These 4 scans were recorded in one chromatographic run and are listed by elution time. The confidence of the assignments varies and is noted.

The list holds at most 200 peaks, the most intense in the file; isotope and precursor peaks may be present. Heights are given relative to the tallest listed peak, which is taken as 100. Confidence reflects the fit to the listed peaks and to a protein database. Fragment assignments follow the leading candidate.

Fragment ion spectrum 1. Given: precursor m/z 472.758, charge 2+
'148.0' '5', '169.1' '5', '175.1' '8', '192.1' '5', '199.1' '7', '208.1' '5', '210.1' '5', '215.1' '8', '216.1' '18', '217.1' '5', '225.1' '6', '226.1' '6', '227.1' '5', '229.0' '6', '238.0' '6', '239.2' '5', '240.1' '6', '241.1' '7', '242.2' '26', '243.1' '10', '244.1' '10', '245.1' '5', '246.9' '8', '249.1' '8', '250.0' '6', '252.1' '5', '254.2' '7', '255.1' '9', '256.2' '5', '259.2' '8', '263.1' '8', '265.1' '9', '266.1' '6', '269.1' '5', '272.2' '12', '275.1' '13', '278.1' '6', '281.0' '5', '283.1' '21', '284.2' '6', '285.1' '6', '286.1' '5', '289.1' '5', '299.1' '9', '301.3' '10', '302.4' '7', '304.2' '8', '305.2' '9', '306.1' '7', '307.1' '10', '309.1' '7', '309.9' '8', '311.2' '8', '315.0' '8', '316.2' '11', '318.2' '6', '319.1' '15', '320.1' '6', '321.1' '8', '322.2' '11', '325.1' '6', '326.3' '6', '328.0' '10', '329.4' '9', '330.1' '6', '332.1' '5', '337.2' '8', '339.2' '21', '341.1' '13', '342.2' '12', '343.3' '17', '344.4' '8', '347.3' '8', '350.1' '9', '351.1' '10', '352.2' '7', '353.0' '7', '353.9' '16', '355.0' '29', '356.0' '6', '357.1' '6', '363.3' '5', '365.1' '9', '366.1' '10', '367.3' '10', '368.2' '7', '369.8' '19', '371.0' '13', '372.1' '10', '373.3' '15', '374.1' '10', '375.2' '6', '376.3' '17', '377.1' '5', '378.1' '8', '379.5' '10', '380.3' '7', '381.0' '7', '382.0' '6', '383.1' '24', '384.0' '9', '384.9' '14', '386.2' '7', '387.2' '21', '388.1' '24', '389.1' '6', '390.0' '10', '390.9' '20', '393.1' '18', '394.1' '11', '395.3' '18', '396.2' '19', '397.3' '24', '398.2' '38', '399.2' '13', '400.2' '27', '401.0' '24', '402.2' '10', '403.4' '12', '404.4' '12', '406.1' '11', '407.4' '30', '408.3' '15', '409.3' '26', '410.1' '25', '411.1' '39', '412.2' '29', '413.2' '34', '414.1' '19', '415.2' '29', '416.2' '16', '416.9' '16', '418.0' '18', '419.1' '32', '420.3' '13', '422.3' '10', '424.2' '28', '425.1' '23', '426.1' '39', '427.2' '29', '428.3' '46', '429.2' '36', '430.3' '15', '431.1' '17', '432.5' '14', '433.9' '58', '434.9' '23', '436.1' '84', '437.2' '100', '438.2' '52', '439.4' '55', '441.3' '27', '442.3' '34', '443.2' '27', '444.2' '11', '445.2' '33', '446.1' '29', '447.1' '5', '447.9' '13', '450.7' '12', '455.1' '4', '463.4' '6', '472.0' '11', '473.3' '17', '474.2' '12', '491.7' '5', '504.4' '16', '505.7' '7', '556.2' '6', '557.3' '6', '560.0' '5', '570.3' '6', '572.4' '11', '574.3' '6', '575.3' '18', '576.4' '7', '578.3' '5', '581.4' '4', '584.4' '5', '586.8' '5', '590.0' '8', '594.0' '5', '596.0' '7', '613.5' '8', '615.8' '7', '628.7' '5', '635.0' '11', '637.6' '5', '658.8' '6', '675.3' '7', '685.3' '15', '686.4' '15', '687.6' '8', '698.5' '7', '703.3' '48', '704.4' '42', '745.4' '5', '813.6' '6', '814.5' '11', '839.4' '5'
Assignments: no assignments
Potential peptides: no confident match

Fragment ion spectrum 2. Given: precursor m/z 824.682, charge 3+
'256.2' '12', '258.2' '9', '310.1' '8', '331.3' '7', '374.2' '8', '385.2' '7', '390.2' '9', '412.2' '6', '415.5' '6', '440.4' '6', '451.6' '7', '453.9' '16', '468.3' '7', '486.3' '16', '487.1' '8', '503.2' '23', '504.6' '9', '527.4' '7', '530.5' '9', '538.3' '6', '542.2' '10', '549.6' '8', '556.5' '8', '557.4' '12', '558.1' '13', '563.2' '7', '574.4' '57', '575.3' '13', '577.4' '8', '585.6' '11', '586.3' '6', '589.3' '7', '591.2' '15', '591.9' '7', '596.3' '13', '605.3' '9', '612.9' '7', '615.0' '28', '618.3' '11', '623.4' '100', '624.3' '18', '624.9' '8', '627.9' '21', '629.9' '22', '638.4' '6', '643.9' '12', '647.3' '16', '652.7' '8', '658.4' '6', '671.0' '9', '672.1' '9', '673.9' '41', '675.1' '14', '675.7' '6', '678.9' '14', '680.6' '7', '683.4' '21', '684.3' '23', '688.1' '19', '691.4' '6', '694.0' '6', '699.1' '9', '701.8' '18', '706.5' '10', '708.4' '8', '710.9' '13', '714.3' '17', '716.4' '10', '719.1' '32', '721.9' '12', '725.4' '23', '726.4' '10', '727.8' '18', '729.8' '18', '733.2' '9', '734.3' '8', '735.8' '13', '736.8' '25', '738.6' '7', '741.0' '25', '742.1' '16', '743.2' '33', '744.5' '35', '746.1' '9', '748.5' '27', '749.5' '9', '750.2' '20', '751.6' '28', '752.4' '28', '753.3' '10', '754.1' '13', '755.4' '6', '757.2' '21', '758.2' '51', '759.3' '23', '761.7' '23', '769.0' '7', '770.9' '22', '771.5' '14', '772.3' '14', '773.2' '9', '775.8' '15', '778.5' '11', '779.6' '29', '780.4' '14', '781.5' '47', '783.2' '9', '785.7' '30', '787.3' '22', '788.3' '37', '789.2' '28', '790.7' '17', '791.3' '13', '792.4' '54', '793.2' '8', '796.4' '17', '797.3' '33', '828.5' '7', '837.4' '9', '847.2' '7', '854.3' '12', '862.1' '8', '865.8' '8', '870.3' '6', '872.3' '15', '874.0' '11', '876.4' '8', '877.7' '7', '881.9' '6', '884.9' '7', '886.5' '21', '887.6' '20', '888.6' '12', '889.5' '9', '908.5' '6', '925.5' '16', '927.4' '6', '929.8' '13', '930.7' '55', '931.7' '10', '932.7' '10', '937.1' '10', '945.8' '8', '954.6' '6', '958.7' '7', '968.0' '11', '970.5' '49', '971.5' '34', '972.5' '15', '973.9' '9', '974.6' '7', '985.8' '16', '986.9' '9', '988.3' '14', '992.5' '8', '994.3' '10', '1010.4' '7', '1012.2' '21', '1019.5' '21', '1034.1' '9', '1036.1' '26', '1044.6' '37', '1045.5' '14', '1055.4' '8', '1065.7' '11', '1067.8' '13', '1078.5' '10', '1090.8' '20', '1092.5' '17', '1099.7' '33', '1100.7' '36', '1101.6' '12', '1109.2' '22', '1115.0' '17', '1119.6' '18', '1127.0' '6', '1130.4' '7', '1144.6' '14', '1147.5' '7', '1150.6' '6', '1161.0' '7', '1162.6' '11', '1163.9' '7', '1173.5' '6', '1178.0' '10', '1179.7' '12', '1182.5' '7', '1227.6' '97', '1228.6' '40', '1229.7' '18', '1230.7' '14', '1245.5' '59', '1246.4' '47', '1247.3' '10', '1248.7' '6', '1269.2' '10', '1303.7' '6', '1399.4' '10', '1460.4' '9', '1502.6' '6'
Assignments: 256.2 b3 | 385.2 b4 | 468.3 b5-H2O | 486.3 b5 | 574.4 y10-H3PO4²⁺ | 596.3 b6-H2O | 623.4 y10²⁺ | 638.4 y11-H3PO4²⁺ | 683.4 b7-H2O | 684.3 b7-NH3 | 743.2 y6 | 792.4 precursor-H3PO4³⁺ | 796.4 b8-H2O | 854.3 y7-H2O | 872.3 y7 | 886.5 y14²⁺ | 970.5 b9 | 971.5 b9 M+1 | 1044.6 y17²⁺ | 1109.2 y18²⁺ | 1130.4 y9-H2O | 1144.6 y19²⁺ | 1147.5 y10-H3PO4 | 1227.6 b11 | 1228.6 b11 M+1 | 1245.5 y10 | 1246.4 y10 M+1 | 1502.6 y12
Potential peptides:
1) (ac)-AAAETQSLREQPEM(ox)EDANS(ph)EK, probability 0.99

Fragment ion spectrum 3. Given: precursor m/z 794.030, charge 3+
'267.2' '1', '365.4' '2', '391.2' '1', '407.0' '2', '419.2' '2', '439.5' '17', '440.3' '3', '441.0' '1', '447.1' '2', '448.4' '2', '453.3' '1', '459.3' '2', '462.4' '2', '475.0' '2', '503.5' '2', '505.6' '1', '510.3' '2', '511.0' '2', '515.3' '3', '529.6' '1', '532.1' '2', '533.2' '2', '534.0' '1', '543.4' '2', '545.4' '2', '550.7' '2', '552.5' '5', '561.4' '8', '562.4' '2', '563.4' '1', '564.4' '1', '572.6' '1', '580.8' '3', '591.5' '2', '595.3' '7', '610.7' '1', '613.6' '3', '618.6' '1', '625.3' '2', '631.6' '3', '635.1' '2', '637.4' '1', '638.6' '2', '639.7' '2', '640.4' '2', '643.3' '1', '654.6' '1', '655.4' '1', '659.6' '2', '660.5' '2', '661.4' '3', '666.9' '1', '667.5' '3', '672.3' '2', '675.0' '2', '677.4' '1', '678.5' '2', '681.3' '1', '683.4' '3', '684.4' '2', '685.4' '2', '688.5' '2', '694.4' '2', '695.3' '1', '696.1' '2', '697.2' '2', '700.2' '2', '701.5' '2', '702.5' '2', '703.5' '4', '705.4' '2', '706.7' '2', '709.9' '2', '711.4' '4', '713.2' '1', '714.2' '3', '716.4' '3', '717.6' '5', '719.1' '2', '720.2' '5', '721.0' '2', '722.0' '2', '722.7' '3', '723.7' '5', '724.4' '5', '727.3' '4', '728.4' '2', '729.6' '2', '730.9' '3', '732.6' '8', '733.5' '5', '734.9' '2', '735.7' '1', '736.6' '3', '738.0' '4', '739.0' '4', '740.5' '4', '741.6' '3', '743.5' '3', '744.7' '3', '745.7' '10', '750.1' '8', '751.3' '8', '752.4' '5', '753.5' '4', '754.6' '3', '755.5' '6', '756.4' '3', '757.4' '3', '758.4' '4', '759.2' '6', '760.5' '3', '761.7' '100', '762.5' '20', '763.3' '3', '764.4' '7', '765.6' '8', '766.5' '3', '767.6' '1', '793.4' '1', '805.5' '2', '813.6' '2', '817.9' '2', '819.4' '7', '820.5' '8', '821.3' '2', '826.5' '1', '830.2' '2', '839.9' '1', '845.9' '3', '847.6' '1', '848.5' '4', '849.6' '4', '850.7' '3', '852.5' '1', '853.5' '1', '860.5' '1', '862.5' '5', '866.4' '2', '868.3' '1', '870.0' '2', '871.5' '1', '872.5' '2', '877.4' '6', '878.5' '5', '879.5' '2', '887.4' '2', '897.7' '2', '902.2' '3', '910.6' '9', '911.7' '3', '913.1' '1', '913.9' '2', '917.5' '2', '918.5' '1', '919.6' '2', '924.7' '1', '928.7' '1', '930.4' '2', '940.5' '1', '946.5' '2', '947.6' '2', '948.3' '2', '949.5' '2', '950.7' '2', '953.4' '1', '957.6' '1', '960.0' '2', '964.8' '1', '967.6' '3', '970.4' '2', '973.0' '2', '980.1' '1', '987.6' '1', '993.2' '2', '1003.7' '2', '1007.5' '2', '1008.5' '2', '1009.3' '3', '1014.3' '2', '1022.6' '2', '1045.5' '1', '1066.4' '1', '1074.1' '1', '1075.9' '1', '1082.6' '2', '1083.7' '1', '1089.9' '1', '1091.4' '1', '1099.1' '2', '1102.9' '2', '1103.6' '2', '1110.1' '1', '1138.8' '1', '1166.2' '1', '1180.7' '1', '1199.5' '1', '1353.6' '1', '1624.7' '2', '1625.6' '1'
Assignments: 365.4 b4 | 552.5 y11²⁺ | 561.4 b6 | 562.4 b6 M+1 | 595.3 y5 | 761.7 precursor-H3PO4³⁺ | 819.4 b8 | 910.6 y17²⁺ | 949.5 y9 | 1103.6 y11
Potential peptides:
1) VPPAPVPC[+58.0055]PPPS[+79.9663]PGPSAVPSS[+79.9663]PK, probability 0.65
2) VPPAPVPC[+58.0055]PPPS[+79.9663]PGPSAVPS[+79.9663]SPK, probability 0.20
The peaks do not settle the modification site.

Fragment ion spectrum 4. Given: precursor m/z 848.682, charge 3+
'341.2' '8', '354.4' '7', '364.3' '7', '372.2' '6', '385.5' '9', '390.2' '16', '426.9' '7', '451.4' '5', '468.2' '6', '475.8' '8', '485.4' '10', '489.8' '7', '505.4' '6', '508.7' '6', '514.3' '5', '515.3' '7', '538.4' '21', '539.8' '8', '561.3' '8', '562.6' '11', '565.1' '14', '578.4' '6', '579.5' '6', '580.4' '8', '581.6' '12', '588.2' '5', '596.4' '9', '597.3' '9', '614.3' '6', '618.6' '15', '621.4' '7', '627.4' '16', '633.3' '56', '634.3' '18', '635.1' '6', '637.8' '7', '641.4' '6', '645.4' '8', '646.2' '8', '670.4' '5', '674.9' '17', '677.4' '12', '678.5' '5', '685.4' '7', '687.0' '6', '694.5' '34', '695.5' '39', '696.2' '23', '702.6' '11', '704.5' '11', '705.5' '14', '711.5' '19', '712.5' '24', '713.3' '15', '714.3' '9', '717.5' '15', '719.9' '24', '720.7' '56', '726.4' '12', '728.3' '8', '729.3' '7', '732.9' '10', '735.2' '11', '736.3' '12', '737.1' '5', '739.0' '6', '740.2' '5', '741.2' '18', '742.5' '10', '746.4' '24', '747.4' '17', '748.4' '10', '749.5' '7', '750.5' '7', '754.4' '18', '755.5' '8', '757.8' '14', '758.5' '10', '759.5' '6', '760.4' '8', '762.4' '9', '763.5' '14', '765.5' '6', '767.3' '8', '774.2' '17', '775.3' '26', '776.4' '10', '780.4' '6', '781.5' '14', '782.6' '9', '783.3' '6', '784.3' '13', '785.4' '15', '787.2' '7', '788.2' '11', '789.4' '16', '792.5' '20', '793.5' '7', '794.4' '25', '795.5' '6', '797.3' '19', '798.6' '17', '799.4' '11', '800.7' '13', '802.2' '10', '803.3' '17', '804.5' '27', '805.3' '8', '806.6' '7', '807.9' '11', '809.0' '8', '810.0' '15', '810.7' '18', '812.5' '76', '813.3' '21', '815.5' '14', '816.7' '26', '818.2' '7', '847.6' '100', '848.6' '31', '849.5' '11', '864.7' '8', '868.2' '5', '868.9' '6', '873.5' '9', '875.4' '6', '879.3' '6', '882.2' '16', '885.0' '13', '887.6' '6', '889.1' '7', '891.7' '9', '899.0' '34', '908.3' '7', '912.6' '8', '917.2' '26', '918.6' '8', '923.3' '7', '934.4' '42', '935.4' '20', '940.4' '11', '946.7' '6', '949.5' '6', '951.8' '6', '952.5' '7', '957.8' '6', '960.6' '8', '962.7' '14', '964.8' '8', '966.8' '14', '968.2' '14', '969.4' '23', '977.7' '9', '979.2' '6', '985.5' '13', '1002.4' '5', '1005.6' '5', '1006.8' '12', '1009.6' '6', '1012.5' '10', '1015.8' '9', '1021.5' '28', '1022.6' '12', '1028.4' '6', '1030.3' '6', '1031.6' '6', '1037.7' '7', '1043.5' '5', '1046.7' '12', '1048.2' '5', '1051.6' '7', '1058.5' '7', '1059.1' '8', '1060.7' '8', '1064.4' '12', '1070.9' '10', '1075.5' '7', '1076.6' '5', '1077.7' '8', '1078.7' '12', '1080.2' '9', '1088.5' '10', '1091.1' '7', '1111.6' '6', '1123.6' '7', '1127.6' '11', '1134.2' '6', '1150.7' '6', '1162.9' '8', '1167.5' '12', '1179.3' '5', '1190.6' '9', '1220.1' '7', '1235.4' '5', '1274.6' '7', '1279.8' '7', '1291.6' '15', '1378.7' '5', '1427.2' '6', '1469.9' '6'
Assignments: 390.2 y3 | 633.3 y4 | 634.3 y4 M+1 | 746.4 y5 | 762.4 b14²⁺ | 775.3 y12²⁺ | 868.2 y15-H3PO4²⁺ | 873.5 y14²⁺ | 917.2 y15²⁺ | 934.4 y7 | 935.4 y7 M+1 | 1021.5 y8 | 1022.6 y8 M+1 | 1150.7 b21-H3PO4²⁺ | 1291.6 b12
Potential peptides:
1) QGSPDQVSPVS(ph)EMTSTSLY(ph)QDK, probability 0.85
2) QGSPDQVS(ph)PVSEMTSTSLY(ph)QDK, probability 0.10
The peaks do not settle the modification site.

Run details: The sample analysed here came from Homo sapiens. EGF-stimulated HEK293 cells; tryptic digestion; phosphopeptides enriched by PolyMAC after immunoprecipitation, or by PT66 pY antibody plus PolyMAC for global analysis; LC-MS/MS on LTQ Orbitrap Velos; Proteome Discoverer 2.2. Sample conditions: strain: HEK293 SHP2 knockout; material: cells; genotype: SHP2 C459S/D425A substrate-trapping mutant; treatment: EGF; extract: SHP2 substrate-trap immunoprecipitation, PolyMAC phosphopeptide enrichment. Digested with trypsin. The instrument was LTQ Orbitrap Velos, and the fragmentation method was CID. Low-resolution MS/MS; allow 0.5 m/z on fragment masses.